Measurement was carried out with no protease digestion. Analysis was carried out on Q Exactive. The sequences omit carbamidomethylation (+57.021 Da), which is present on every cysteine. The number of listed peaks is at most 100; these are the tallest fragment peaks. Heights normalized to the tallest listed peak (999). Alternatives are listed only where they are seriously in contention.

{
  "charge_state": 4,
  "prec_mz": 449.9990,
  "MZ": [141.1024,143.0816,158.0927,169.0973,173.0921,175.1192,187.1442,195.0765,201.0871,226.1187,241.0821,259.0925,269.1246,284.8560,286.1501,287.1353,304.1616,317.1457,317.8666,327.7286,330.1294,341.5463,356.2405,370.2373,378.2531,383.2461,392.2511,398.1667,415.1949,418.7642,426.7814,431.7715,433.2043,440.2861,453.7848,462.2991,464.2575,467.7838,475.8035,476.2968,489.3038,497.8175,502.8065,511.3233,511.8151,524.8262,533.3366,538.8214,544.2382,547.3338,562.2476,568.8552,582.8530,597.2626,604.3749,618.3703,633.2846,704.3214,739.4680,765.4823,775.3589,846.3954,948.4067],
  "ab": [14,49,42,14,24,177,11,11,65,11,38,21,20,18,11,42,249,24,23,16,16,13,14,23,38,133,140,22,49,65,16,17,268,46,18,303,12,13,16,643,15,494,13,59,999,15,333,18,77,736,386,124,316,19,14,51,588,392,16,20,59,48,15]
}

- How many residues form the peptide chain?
  Its length is 17 residues.

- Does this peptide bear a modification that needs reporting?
  No modifications to list.

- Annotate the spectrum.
  175.12 [y1], 304.16 [y2], 433.20 [y3], 562.25 [y4], 633.28 [y5], 317.15 [y5^2+], 704.32 [y6], 775.36 [y7], 846.40 [y8], 392.25 [b7^2+], 476.30 [b9^2+], 317.87 [b9^3+], 511.82 [b10^2+], 341.55 [b10^3+], 547.33 [b11^2+], 582.85 [b12^2+], 618.37 [b13^2+], 158.09 [y1-NH3], 286.15 [y2-H2O], 287.14 [y2-NH3], 415.19 [y3-H2O], 544.24 [y4-H2O], 765.48 [b7-H2O], 383.25 [b7-H2O^2+], 431.77 [b8-H2O^2+], 467.78 [b9-NH3^2+], 502.81 [b10-H2O^2+], 538.82 [b11-NH3^2+], 141.10 [internal PA-CO], 143.08 [internal AA], 169.10 [internal PA], 173.09 [internal AT], 201.09 [internal AE], 241.08 [internal EE-H2O], 259.09 [internal EE], 330.13 [internal AEE]

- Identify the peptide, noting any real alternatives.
  KRRAVATPAAAAAEEER
Confidence: 99%